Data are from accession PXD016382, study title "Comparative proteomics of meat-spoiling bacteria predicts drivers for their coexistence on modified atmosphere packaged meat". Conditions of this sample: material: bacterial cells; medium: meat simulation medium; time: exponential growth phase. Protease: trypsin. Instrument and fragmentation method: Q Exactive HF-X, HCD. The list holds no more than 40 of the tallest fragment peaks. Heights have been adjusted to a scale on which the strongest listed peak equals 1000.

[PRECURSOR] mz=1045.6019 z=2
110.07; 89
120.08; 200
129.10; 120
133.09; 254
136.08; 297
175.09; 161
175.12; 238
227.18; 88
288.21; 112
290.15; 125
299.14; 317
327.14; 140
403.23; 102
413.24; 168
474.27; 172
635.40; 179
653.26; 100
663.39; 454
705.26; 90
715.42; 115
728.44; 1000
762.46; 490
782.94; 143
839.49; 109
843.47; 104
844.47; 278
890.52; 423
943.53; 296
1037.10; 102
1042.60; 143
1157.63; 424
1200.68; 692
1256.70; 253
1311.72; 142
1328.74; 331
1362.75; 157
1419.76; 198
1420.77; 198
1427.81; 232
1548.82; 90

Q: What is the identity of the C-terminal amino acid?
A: Residue: arginine (R).

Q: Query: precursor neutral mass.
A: The expression (m/z − 1.00728) × 2 evaluates to 2089.189 Da.

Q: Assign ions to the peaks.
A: y1 = 175.12, y2 = 288.21, y6 = 728.44, y7 = 843.47, y10 = 1200.68, y11 = 1328.74, y12 = 1427.81, y13^2 = 782.94, y14^2 = 839.49, b2 = 227.18, b4 = 413.24, b6 = 663.39, b7 = 762.46, b8 = 890.52, b12 = 1362.75, y11-17 = 1311.72, a6 = 635.40, immonium H = 110.07, immonium F = 120.08

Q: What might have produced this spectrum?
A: IIADLHVQPFIDPLTEIR, 99%

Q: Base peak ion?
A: The ion at m/z 728.44 is y6, corresponding to the last 6 residues (PLTEIR), charge 1+.

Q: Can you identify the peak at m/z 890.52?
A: The signal at m/z 890.52 corresponds to b8, namely the first 8 residues (IIADLHVQ), charge 1+.

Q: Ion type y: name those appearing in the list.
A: y1, y2, y6, y7, y10, y11, y12, y13 and y14.